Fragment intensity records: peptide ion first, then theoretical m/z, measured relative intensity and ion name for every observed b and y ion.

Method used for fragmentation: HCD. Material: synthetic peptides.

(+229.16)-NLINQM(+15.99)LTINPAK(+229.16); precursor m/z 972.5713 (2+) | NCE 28
* 344.213 -> 22 b1
* 376.276 -> 44 y1
* 457.297 -> 39 b2
* 544.366 -> 100 y3
* 570.381 -> 56 b3
* 658.409 -> 72 y4
* 684.424 -> 17 b4
* 771.493 -> 17 y5
* 812.483 -> 22 b5
* 872.540 -> 28 y6
* 959.518 -> 11 b6
* 985.624 -> 17 y7
* 1072.602 -> 11 b7
* 1132.660 -> 6 y8
* 1173.650 -> 6 b8
* 1286.734 -> 11 b9
* 1374.761 -> 17 y10
* 1400.777 -> 17 b10

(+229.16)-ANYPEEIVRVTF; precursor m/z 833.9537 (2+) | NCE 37
* 166.086 -> 7 y1
* 267.134 -> 15 y2
* 301.207 -> 66 b1
* 415.250 -> 100 b2
* 522.303 -> 13 y4
* 578.314 -> 88 b3
* 621.372 -> 12 y5
* 651.356 -> 57 b9++
* 675.366 -> 4 b4
* 700.890 -> 7 b10++
* 734.456 -> 24 y6
* 751.414 -> 15 b11++
* 804.409 -> 33 b5
* 863.499 -> 31 y7
* 933.452 -> 98 b6
* 992.541 -> 10 y8
* 1046.536 -> 41 b7
* 1089.594 -> 81 y9
* 1145.604 -> 15 b8
* 1252.657 -> 23 y10
* 1366.700 -> 32 y11

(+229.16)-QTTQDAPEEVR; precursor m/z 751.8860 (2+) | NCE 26
* 175.119 -> 14 y1
* 274.187 -> 42 y2
* 358.229 -> 17 b1
* 403.230 -> 9 y3
* 459.276 -> 6 b2
* 560.324 -> 3 b3
* 629.325 -> 7 y5
* 688.383 -> 4 b4
* 700.362 -> 100 y6
* 803.410 -> 97 b5
* 815.389 -> 4 y7
* 874.447 -> 16 b6
* 943.448 -> 2 y8
* 1044.496 -> 3 y9
* 1100.542 -> 5 b8
* 1145.543 -> 9 y10
* 1229.585 -> 16 b9
* 1328.653 -> 5 b10

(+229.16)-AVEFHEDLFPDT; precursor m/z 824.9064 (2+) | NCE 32
* 235.092 -> 2 y2
* 301.207 -> 1 b1
* 332.145 -> 20 y3
* 400.276 -> 2 b2
* 471.748 -> 10 b6++
* 479.214 -> 4 y4
* 529.261 -> 100 b7++
* 585.803 -> 37 b8++
* 659.337 -> 9 b9++
* 676.387 -> 11 b4
* 813.446 -> 5 b5
* 942.488 -> 3 b6
* 1057.515 -> 11 b7
* 1170.599 -> 8 b8
* 1317.668 -> 7 b9

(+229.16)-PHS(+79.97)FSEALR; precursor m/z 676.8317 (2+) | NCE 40
* 175.119 -> 100 y1
* 288.203 -> 6 y2
* 359.240 -> 38 y3
* 464.282 -> 20 b2
* 575.315 -> 9 y5
* 722.383 -> 19 y6

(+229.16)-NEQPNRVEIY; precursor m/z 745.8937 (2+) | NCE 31
* 182.081 -> 6 y1
* 295.165 -> 5 y2
* 344.213 -> 11 b1
* 473.256 -> 26 b2
* 484.759 -> 25 b6++
* 534.293 -> 7 b7++
* 598.815 -> 100 b8++
* 601.314 -> 55 b3
* 655.357 -> 47 b9++
* 679.377 -> 2 y5
* 812.410 -> 8 b5
* 890.473 -> 29 y7
* 1018.532 -> 24 y8
* 1147.574 -> 13 y9
* 1196.622 -> 6 b8

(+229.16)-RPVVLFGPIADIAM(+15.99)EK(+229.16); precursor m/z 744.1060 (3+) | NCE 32
* 326.681 -> 3 y3++
* 362.199 -> 4 y4++
* 376.276 -> 11 y1
* 386.271 -> 3 b1
* 397.776 -> 4 b5++
* 418.741 -> 1 y5++
* 471.310 -> 7 b6++
* 499.821 -> 11 b7++
* 505.318 -> 16 y2
* 548.347 -> 11 b8++
* 604.889 -> 27 b9++
* 616.842 -> 4 y9++
* 640.408 -> 23 b10++
* 645.352 -> 1 y10++
* 652.354 -> 16 y3
* 681.461 -> 3 b4
* 697.922 -> 100 b11++
* 723.391 -> 33 y4
* 754.464 -> 29 b12++
* 789.982 -> 24 b13++
* 794.545 -> 4 b5
* 836.475 -> 9 y5
* 863.500 -> 4 b14++
* 928.021 -> 3 b15++
* 941.613 -> 6 b6
* 951.502 -> 11 y6
* 998.635 -> 10 b7
* 1022.539 -> 10 y7
* 1135.623 -> 1 y8
* 1208.772 -> 3 b9
* 1279.809 -> 3 b10
* 1289.697 -> 1 y10
* 1394.836 -> 9 b11

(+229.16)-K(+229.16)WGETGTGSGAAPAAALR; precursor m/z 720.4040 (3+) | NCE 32
* 175.119 -> 79 y1
* 288.203 -> 4 y2
* 294.218 -> 25 b1++
* 299.687 -> 29 y6++
* 335.206 -> 4 y7++
* 359.240 -> 7 y3
* 387.257 -> 13 b2++
* 415.768 -> 19 b3++
* 480.289 -> 79 b4++
* 501.314 -> 9 y5
* 530.813 -> 47 b5++
* 559.324 -> 43 b6++
* 587.428 -> 17 b1
* 598.367 -> 100 y6
* 609.848 -> 68 b7++
* 638.359 -> 46 b8++
* 669.404 -> 45 y7
* 681.875 -> 49 b9++
* 710.385 -> 62 b10++
* 740.441 -> 24 y8
* 745.904 -> 87 b11++
* 781.422 -> 93 b12++
* 797.463 -> 37 y9
* 865.467 -> 7 b14++
* 884.495 -> 20 y10
* 900.986 -> 10 b15++
* 936.504 -> 9 b16++
* 941.516 -> 37 y11
* 959.571 -> 7 b4
* 993.046 -> 11 b17++
* 1042.564 -> 10 y12
* 1099.585 -> 17 y13

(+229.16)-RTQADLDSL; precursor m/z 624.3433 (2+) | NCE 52
* 132.102 -> 43 y1
* 219.134 -> 18 y2
* 343.711 -> 9 b4++
* 386.271 -> 13 b1
* 401.224 -> 100 b5++
* 457.766 -> 2 b6++
* 487.319 -> 51 b2
* 515.280 -> 7 b7++
* 615.378 -> 10 b3
* 686.415 -> 9 b4
* 801.442 -> 25 b5

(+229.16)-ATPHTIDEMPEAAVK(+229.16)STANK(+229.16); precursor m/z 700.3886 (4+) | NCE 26
* 369.211 -> 14 b5++
* 483.266 -> 14 b7++
* 525.315 -> 14 y11+++
* 547.788 -> 57 b8++
* 613.308 -> 43 b9++
* 787.469 -> 100 y11++
* 852.990 -> 14 y12++
* 975.024 -> 14 y14++

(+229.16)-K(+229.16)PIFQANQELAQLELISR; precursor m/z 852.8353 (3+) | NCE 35
* 175.119 -> 24 y1
* 262.151 -> 19 y2
* 294.218 -> 19 b1++
* 342.744 -> 5 b2++
* 375.235 -> 11 y3
* 399.286 -> 32 b3++
* 472.820 -> 38 b4++
* 488.319 -> 30 y4
* 536.850 -> 100 b5++
* 572.368 -> 49 b6++
* 587.428 -> 62 b1
* 617.362 -> 24 y5
* 629.390 -> 59 b7++
* 693.419 -> 57 b8++
* 730.446 -> 35 y6
* 757.940 -> 92 b9++
* 797.565 -> 11 b3
* 814.482 -> 35 b10++
* 850.001 -> 22 b11++
* 858.504 -> 46 y7
* 914.030 -> 11 b12++
* 929.541 -> 86 y8
* 944.633 -> 19 b4
* 970.572 -> 5 b13++
* 1035.093 -> 5 b14++
* 1042.625 -> 62 y9
* 1072.692 -> 22 b5
* 1143.729 -> 14 b6
* 1171.668 -> 51 y10
* 1191.693 -> 8 b17++
* 1257.772 -> 14 b7
* 1299.727 -> 22 y11
* 1385.831 -> 3 b8
* 1413.770 -> 27 y12
* 1484.807 -> 22 y13
* 1514.873 -> 3 b9
* 1612.865 -> 5 y14
* 1759.934 -> 8 y15
* 1970.071 -> 8 y17